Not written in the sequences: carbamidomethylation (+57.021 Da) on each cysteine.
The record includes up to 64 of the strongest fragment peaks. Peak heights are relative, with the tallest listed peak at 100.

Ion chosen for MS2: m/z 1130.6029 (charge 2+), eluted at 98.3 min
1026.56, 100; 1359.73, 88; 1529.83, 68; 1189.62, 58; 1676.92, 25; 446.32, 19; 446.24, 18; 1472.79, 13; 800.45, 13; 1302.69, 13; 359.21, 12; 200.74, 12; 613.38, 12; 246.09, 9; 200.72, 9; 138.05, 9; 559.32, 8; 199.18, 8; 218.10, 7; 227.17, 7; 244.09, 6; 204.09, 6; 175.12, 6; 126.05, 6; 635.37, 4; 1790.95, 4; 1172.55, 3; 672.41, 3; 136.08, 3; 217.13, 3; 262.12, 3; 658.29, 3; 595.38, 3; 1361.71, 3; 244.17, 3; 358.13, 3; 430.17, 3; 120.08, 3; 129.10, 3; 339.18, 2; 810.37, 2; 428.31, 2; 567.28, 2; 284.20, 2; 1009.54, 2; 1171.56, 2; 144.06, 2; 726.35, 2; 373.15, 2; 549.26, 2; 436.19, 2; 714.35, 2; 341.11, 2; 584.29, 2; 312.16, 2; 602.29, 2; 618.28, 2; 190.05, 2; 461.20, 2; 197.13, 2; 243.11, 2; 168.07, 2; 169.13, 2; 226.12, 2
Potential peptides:
- LLDQNFGLGLYPEQLLSPSR - 0.99
Elemental formula: C103H162N26O31
Monoisotopic mass: 2259.1899 Da
Precursor error: +0.6 ppm
Explained intensity: 75%
Cleavages seen: 15 of 19
Protein's organism: Apis mellifera
Order not shown by the fragments: D3-Q4, P12-E13, P18-S19
Identified fragments: [(175.12, "y1"), (359.21, "y3"), (446.24, "y4"), (559.32, "y5"), (672.41, "y6"), (800.45, "y7"), (1026.56, "y9"), (1189.62, "y10"), (1302.69, "y11"), (1359.73, "y12"), (1472.79, "y13"), (1529.83, "y14"), (1676.92, "y15"), (1790.95, "y16"), (227.17, "b2"), (584.29, "b5"), (1009.54, "y9-NH3"), (567.28, "b5-NH3"), (714.35, "b6-NH3"), (199.18, "a2"), (243.11, "int(QN)"), (244.09, "int(DQ)"), (262.12, "int(NF)"), (284.20, "int(LGL)"), (358.13, "int(DQN)"), (120.08, "Imm-F"), (136.08, "Imm-Y")]

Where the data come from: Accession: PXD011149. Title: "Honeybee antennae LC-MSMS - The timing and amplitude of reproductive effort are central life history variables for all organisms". The sample was sourced from Apis mellifera. The proteins had been digested by trypsin. The experiment used Q Exactive as its mass spectrometer.